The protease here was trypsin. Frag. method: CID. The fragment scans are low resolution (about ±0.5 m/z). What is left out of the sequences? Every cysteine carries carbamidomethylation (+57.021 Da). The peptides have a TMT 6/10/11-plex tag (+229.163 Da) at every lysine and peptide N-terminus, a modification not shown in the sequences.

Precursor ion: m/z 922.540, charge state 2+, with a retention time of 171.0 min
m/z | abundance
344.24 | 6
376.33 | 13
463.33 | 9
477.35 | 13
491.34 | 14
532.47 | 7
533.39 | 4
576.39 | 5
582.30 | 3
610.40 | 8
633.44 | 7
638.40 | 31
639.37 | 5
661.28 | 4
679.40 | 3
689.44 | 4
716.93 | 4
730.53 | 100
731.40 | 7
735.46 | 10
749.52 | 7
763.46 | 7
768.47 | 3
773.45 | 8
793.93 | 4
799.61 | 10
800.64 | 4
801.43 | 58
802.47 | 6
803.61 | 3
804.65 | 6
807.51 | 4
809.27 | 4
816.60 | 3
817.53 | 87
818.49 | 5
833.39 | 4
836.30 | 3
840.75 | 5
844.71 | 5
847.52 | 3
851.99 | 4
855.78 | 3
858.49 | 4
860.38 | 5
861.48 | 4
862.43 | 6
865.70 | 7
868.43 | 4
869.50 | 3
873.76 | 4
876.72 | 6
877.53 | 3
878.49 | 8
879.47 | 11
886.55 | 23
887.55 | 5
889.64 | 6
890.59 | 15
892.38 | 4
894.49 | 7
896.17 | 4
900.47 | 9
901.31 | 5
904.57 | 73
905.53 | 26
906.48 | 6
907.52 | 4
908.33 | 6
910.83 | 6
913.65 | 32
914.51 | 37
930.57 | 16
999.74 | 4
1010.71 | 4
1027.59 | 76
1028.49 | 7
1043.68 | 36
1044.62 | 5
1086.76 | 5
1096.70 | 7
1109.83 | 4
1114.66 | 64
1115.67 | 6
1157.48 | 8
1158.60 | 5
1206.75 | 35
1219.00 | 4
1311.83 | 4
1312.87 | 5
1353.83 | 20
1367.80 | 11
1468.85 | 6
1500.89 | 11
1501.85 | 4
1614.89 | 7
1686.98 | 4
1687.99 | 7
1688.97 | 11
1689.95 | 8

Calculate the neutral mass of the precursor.
It is 1843.065 Da, since (m/z − 1.00728) × 2 gives that value.

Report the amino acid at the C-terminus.
Lysine [K].

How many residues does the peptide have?
Number of residues: 12.

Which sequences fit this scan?
NFFYIISPGVTK
Probability correct: 0.99

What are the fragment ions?
y5 (730.53), y6 (817.53), b6 (1027.59), b7 (1114.66), b4 (801.43), b5 (914.51), y8 (1043.68), y9 (1206.75), precursor-H2O++ (913.65), b3 (638.40), a5 (886.55), y10 (1353.83), y7 (930.57), b2 (491.34), y1 (376.33), y2 (477.35), b10 (1367.80), y11 (1500.89), y6-H2O (799.61), a2 (463.33), a4 (773.45), a3 (610.40), b6 13C (1028.49), b7-H2O (1096.70), y5 13C (731.40), y4 (633.44), b7 13C (1115.67), b1 (344.24), b11 (1468.85), b4 13C (802.47), y6 13C (818.49), b3 13C (639.37), y3 (576.39), y8 13C (1044.62), y6-H2O 13C (800.64), y11 13C (1501.85)

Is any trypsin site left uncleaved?
None.